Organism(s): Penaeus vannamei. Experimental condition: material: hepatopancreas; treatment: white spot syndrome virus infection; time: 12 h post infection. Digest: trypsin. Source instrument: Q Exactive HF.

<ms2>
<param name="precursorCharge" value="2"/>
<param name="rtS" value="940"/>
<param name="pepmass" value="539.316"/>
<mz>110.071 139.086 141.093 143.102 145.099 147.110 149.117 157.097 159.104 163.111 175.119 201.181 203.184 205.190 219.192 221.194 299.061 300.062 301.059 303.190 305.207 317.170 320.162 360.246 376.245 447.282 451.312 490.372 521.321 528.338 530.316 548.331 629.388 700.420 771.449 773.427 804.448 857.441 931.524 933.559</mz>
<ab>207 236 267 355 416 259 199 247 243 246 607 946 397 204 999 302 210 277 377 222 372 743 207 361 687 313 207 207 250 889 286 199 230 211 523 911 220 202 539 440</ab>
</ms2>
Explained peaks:
- 175.119: y(1)
- 804.448: b(5)
- 530.316: parent-H2O 2+
Match: [iTRAQ8plex]-SDPSIVR [25%]; or [iTRAQ8plex]-SNQAVVR [20%]